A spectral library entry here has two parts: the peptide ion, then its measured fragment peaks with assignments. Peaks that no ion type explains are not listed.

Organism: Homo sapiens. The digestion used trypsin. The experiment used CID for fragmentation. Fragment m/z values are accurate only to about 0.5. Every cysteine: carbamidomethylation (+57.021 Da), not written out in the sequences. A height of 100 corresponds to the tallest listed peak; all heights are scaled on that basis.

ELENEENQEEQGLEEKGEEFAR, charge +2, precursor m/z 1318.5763
597.37 11 [b_5-H2O]
651.39 13 [y_5]
708.39 77 [y_6]
709.57 25 [y_6 13C]
836.55 63 [y_7]
837.60 24 [y_7 13C]
947.34 52 [y_16++]
965.65 76 [y_8]
966.71 34 [y_8 13C]
968.56 24 [b_8-H2O]
1002.75 20 [y_17-H2O++]
1011.57 24 [y_17++]
1076.43 38 [y_18++]
1094.72 62 [y_9]
1095.67 32 [y_9 13C]
1097.67 22 [b_9-H2O]
1133.37 92 [y_19++]
1197.58 14 [y_20++]
1207.76 20 [y_10]
1208.79 16 [y_10 13C]
1226.72 14 [b_10-H2O]
1254.39 32 [y_21++]
1264.84 100 [y_11]
1265.77 47 [y_11 13C]
1309.86 66 [parent-H2O++]
1375.85 40 [y_12-NH3]
1376.91 21 [y_12-NH3 13C]
1392.83 42 [y_12]
1393.88 31 [y_12 13C]
1411.78 15 [b_12-H2O]
1521.90 48 [y_13]
1522.97 39 [y_13 13C]
1542.86 12 [b_13]
1634.01 11 [y_14-NH3]
1671.84 12 [b_14]
1893.14 24 [y_16]
1894.23 30 [y_16 13C]
Confidence in the match: 90%